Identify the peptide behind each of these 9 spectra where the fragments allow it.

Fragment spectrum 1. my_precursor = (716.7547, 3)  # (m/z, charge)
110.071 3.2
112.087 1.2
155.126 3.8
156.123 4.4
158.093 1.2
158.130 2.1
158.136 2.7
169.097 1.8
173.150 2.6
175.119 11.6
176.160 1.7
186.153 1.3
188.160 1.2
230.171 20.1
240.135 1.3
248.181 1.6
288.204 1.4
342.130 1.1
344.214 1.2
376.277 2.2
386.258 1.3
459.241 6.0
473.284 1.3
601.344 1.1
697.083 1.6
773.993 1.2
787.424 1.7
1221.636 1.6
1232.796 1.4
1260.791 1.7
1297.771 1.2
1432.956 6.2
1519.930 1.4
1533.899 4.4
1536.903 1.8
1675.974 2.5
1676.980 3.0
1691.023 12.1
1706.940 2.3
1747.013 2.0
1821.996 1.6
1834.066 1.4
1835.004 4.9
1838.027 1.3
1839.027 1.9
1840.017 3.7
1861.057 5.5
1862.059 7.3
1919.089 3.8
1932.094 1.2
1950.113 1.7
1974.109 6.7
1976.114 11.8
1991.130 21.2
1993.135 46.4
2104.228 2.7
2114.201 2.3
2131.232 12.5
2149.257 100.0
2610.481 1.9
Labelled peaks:
mz,ion
175.119,y1 +R
288.204,y2 +L
473.284,y4 +AN
601.344,y5 +Q
787.424,y6 +W
344.214,b1 +(tmt)-N
459.241,b2 +D
1260.791,b5 +K(tmt)SK(tmt)
1675.974,b8 +TWQ
1747.013,b9 +A
1861.057,b10 +N
158.093,y1-NH3
1232.796,a5
112.087,Imm-R-NH3
230.171,intact tag
1676.980,b8 M+1
1862.059,b10 M+1
Best match: (tmt)-NDK(tmt)SK(tmt)TWQANLR
Estimated probability: 90%

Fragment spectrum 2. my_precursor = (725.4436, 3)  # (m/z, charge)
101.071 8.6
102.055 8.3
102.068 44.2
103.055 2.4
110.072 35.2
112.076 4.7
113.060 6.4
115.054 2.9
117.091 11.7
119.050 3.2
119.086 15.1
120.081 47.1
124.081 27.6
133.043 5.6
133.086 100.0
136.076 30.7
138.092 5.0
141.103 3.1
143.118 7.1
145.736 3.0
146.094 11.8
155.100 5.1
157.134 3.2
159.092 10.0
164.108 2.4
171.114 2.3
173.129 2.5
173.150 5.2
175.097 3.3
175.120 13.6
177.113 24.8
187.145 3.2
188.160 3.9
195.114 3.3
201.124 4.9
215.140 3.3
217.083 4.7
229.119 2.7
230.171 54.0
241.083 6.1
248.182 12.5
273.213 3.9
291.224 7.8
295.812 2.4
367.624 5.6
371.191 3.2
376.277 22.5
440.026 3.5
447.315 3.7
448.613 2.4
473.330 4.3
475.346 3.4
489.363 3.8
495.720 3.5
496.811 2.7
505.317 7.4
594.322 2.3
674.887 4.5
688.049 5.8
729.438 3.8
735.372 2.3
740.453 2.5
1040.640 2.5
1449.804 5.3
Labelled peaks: no ion series assigned
Best match: no reliable match

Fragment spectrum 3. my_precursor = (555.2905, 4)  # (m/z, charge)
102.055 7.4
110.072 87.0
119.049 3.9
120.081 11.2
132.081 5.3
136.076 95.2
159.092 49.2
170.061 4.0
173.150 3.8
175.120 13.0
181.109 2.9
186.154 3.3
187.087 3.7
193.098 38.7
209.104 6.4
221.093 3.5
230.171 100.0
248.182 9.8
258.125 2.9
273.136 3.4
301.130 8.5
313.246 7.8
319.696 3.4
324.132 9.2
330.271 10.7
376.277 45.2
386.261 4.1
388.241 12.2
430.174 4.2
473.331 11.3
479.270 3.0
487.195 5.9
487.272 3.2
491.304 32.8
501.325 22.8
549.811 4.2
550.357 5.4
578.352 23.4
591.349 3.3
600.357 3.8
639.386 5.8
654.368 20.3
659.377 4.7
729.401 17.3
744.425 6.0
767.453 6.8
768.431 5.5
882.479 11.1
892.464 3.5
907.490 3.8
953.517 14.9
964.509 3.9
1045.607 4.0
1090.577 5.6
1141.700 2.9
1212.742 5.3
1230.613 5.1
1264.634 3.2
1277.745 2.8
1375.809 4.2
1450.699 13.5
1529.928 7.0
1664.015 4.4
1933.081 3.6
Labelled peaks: no ion series assigned
Best match: no reliable match

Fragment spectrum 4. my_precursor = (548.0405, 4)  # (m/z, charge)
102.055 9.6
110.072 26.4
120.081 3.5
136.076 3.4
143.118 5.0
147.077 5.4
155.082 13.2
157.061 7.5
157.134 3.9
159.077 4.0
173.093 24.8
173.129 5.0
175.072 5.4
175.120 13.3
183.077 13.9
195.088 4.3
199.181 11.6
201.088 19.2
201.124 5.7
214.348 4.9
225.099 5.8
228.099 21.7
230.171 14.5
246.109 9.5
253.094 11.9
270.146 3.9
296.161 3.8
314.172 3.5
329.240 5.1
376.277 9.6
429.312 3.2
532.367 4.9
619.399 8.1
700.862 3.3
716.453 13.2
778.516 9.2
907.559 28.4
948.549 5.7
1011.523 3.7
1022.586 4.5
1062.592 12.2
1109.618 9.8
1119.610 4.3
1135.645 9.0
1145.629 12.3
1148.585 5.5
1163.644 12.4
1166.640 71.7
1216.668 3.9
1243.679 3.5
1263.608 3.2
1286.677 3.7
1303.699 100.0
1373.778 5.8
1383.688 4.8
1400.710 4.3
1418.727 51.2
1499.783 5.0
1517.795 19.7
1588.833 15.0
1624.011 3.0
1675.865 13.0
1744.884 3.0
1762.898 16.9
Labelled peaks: no ion series assigned
Best match: none found

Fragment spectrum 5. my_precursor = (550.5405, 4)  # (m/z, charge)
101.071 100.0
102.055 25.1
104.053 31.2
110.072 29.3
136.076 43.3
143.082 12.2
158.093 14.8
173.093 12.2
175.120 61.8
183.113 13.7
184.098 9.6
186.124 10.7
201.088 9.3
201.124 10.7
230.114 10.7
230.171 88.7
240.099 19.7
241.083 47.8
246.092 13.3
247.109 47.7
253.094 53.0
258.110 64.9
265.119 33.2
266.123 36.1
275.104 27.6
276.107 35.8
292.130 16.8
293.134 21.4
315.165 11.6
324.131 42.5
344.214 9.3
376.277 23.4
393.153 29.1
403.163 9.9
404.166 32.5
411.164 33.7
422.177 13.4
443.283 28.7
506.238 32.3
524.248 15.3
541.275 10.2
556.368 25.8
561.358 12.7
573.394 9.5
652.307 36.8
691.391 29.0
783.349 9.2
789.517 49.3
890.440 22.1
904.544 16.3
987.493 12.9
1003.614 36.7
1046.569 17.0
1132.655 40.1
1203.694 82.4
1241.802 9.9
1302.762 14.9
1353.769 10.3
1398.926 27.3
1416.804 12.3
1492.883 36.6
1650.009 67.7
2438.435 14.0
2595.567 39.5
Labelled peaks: no ion series assigned
Best match: no reliable match

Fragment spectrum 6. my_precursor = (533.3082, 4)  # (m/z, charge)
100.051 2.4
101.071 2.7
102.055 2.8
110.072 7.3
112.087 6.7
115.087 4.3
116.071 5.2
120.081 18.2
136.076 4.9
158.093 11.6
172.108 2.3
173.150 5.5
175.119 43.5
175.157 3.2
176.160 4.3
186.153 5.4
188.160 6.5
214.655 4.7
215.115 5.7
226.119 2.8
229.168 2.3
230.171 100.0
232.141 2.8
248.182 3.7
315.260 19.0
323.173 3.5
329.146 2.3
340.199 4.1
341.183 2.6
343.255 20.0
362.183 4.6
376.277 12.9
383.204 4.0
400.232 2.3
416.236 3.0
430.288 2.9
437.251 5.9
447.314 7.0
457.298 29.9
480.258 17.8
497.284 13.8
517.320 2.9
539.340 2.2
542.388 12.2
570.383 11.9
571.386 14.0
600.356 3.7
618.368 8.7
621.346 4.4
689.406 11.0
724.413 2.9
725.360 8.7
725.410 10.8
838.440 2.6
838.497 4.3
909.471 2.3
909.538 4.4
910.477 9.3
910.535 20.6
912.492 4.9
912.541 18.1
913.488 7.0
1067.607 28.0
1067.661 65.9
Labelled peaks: no ion series assigned
Best match: none found

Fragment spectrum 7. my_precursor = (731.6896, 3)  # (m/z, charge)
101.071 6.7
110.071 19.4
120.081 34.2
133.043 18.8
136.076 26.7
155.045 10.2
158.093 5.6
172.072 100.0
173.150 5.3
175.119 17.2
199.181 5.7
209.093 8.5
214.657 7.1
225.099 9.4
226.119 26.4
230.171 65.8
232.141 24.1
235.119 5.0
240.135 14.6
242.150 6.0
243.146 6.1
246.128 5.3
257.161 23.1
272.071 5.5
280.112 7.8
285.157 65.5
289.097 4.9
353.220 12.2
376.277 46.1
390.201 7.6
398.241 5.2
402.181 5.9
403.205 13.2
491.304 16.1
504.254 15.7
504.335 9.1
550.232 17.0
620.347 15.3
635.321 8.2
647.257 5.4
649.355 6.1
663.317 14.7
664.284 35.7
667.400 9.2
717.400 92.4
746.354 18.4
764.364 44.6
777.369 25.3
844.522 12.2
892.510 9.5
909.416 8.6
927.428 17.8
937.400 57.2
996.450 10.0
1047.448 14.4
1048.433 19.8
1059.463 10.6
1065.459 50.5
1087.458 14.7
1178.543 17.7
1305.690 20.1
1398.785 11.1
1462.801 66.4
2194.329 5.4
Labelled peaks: no ion series assigned
Best match: no confident match

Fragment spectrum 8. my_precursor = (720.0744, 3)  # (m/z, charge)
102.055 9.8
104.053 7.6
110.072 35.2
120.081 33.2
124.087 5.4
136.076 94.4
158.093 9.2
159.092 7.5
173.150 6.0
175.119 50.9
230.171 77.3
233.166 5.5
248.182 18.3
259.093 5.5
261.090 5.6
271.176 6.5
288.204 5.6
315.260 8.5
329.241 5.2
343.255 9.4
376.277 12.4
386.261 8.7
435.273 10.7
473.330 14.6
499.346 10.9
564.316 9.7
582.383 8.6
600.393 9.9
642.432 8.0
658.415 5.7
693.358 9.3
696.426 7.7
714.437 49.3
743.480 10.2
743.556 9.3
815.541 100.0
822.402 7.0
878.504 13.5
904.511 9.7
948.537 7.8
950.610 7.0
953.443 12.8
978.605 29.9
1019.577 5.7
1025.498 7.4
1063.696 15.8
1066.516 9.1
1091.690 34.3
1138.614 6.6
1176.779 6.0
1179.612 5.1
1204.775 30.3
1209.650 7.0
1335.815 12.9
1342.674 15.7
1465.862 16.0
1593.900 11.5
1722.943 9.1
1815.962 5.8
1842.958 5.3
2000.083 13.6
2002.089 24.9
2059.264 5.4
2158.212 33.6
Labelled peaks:
mz,ion
175.119,y1 +R
288.204,y2 +I
435.273,y3 +F
564.316,y4 +E
693.358,y5 +E
822.402,y6 +E
953.443,y7 +M
1179.612,y9 +LL
1342.674,y10 +Y
343.255,b1 +(tmt)-I
815.541,b3 +K(tmt)D
978.605,b4 +Y
1091.690,b5 +L
1204.775,b6 +L
1335.815,b7 +M
1593.900,b9 +EE
1722.943,b10 +E
158.093,y1-NH3
271.176,y2-NH3
315.260,a1
950.610,a4
1063.696,a5
1176.779,a6
259.093,EE internal
261.090,ME internal
102.055,Imm-E
104.053,Imm-M
120.081,Imm-F
136.076,Imm-Y
230.171,intact tag
Best match: (tmt)-IK(tmt)DYLLMEEEFIR with an M+1 precursor
Estimated probability: 90%

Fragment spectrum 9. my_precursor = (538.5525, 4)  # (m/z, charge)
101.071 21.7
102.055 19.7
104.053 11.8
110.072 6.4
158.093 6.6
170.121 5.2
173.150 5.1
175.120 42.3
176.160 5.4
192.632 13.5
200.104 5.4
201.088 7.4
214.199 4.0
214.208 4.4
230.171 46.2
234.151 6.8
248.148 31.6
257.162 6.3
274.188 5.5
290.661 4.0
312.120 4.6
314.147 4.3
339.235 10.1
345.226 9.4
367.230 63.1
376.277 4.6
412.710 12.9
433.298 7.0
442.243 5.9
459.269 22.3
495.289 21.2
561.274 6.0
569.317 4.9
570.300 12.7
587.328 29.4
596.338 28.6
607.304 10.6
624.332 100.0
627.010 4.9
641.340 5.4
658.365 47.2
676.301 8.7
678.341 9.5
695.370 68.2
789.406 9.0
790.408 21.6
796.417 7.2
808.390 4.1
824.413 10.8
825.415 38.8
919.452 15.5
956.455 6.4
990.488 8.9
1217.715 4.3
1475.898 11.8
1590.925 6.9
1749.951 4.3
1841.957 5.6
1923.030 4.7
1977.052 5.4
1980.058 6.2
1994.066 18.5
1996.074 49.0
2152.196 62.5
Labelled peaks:
mz,ion
175.120,y1 +R
274.188,y2 +V
1475.898,y8
1590.925,y9 +D
569.317,y10^3 +D
561.274,b3 +(tmt)-SED
676.301,b4 +D
1749.951,b9
158.093,y1-NH3
257.162,y2-NH3
101.071,Imm-Q
102.055,Imm-E
230.171,intact tag
Best match: (tmt)-SEDDETK(tmt)EK(tmt)QVR
Estimated probability: 85%
Alternatives: none of these (15%)

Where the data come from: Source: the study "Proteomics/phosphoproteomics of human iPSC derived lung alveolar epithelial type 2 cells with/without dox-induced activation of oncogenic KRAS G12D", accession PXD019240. Sampled organism(s): Homo sapiens. Protease for the digest: trypsin. Measurements were performed with Q Exactive HF-X as the instrument. Peaks come from MaxQuant's processed lists, in which most multiply charged fragments are given as 1+.